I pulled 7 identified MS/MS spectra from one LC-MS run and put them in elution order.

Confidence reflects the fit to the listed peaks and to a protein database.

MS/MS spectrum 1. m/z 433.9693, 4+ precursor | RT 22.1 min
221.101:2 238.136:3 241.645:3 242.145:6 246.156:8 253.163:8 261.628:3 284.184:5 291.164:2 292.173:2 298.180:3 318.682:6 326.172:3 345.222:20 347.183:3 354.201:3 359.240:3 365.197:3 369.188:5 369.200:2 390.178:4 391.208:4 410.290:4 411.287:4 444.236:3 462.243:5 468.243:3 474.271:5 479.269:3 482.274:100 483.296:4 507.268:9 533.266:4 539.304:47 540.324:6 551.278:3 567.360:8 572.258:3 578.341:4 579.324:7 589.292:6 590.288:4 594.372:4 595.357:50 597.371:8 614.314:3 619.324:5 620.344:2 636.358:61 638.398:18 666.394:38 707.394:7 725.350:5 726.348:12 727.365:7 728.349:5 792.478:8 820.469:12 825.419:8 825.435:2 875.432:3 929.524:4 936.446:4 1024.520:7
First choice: VQHAAMAAQVHDDIAR
Match confidence: 0.90
Error: +0.4 ppm
Intensity explained: 12%
Organism: Caulobacter vibrioides
Neutral mass: 1731.848 Da
Assignments: {"246.156": "y2", "359.240": "y3", "474.271": "y4", "589.292": "y5", "726.348": "y6", "825.419": "y7", "1024.520": "y9", "365.197": "b3", "507.268": "b5", "572.258": "y5-NH3", "936.446": "y8-NH3", "468.243": "y8-H2O²⁺", "347.183": "b3-H2O"}
Probable co-eluting peptide: LRPDLAPGHVAR, charge 3, m/z 434.58; its peaks: y3 345.222, b4 482.274, y5 539.304, b5 595.357, y6 636.358, b6 666.394, y7 707.394, b8 820.469

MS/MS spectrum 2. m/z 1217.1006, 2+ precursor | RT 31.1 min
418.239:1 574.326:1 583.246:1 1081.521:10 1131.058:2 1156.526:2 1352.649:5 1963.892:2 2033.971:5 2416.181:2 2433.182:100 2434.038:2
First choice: ATVQGPDGQQVPVQM(+15.99)GSYGVGVSR
Match confidence: 0.90
Error: +4.6 ppm
Intensity explained: 95%
Organism: Caulobacter vibrioides
Neutral mass: 2432.187 Da
Assignments: {"418.239": "y4", "574.326": "y6", "1156.526": "y11", "1352.649": "y13", "2033.971": "y20", "1131.058": "y22²⁺", "1081.521": "b11", "2433.182": "parent"}

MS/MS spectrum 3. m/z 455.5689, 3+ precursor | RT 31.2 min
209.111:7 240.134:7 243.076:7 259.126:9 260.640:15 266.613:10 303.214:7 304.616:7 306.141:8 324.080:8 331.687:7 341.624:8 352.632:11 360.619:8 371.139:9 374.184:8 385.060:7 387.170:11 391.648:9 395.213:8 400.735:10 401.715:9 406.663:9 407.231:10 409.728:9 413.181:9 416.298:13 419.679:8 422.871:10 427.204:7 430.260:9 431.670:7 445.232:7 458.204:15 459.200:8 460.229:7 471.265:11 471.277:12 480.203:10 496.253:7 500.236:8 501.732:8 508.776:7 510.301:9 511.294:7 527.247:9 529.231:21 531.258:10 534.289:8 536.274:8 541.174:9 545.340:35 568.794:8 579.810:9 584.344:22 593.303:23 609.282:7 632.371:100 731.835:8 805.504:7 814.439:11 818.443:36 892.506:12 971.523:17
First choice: QFEAAWSEIRK
Match confidence: 0.99
Error: -2.6 ppm
Intensity explained: 34%
Organism: Caulobacter vibrioides
Neutral mass: 1363.685 Da
Assignments: {"303.214": "y2", "416.298": "y3", "545.340": "y4", "632.371": "y5", "818.443": "y6", "409.728": "y6²⁺", "536.274": "y9-H2O²⁺", "387.170": "b3-H2O", "458.204": "b4-H2O", "529.231": "b5-H2O"}

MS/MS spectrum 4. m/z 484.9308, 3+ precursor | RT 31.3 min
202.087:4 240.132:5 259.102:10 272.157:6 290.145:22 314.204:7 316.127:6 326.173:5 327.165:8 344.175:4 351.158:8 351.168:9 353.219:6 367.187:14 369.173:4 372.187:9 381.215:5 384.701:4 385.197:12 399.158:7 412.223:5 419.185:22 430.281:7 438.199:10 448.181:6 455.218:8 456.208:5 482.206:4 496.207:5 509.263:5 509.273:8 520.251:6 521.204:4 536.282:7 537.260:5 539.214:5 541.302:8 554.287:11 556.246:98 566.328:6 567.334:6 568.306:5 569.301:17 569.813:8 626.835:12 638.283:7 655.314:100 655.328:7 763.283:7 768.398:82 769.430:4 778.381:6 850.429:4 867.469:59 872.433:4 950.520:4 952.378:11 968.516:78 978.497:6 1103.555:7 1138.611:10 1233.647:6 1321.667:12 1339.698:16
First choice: LSNGLTVIVHEDR
Match confidence: 0.99
Error: -1.8 ppm
Intensity explained: 64%
Organism: Caulobacter vibrioides
Neutral mass: 1451.771 Da
Assignments: {"290.145": "y2", "419.185": "y3", "556.246": "y4", "655.314": "y5", "768.398": "y6", "384.701": "y6²⁺", "867.469": "y7", "968.516": "y8", "541.302": "y9²⁺", "1138.611": "y10", "569.813": "y10²⁺", "626.835": "y11²⁺", "1339.698": "y12", "372.187": "b4", "638.283": "y5-NH3", "568.306": "b6-H2O", "259.102": "int. SNG", "314.204": "int. LTV"}

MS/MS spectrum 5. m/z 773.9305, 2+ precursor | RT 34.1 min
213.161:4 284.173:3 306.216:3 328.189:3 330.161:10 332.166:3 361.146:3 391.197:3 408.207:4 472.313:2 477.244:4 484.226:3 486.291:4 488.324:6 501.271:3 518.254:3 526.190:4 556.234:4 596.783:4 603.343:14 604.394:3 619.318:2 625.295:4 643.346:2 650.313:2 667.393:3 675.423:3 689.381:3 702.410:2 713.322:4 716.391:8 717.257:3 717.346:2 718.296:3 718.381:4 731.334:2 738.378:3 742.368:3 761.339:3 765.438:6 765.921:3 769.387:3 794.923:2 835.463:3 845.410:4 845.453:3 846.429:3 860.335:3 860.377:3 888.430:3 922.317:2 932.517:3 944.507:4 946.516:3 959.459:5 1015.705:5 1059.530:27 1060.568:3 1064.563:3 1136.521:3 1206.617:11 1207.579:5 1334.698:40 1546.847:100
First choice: IVKFDVETETPIR
Match confidence: 0.99
Error: +4.0 ppm
Intensity explained: 57%
Organism: Caulobacter vibrioides
Neutral mass: 1545.846 Da
Assignments: {"716.391": "y6", "845.453": "y7", "944.507": "y8", "1059.530": "y9", "1206.617": "y10", "1334.698": "y11", "213.161": "b2", "488.324": "b4", "603.343": "b5", "702.410": "b6", "932.517": "b8", "1546.847": "parent", "391.197": "int. KFD"}

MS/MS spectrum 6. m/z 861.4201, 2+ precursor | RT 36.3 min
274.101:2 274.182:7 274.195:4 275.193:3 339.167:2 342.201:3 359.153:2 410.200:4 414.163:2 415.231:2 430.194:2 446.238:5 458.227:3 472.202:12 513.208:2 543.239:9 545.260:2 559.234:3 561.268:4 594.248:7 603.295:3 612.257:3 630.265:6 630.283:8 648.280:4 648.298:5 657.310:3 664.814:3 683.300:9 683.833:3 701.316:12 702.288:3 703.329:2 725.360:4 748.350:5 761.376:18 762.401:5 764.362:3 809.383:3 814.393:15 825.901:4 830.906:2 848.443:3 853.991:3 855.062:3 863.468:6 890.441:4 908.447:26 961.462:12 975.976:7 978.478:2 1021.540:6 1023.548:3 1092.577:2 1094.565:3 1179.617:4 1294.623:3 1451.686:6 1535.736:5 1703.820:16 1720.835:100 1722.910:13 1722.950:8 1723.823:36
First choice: ADAVREATFQM(+15.99)ELPK
Match confidence: 0.85
Error: -11.5 ppm
Intensity explained: 19%
Organism: Bos taurus
Neutral mass: 1720.826 Da
Assignments: {"761.376": "y6", "908.447": "y7", "825.901": "y14²⁺", "814.393": "b8", "961.462": "b9", "545.260": "b10²⁺", "683.300": "b12²⁺", "890.441": "y7-H2O"}

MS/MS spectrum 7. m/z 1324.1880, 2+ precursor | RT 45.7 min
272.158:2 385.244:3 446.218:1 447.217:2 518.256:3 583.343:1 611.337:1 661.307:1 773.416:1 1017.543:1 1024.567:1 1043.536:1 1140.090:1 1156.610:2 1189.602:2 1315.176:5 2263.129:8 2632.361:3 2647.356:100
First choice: VTAIPEGFEVIGTSTGAPFAAIANDAK
Match confidence: 0.90
Error: +2.8 ppm
Intensity explained: 94%
Organism: Caulobacter vibrioides
Neutral mass: 2646.361 Da
Assignments: {"447.217": "y4", "518.256": "y5", "773.416": "y8", "1017.543": "y10", "2263.129": "y23", "272.158": "b3", "385.244": "b4", "611.337": "b6", "1043.536": "b10", "1156.610": "b11", "583.343": "a6", "1315.176": "parent-H2O²⁺", "2647.356": "parent"}

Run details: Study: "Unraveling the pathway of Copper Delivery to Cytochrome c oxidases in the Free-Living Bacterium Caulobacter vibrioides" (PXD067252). The material is from Caulobacter vibrioides NA1000. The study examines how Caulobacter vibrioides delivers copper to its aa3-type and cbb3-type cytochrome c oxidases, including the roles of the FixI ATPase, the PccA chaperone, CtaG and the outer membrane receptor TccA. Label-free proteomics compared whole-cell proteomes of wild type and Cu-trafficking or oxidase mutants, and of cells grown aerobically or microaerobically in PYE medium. Protein digestion was performed with trypsin. Instrument used: timsTOF Pro.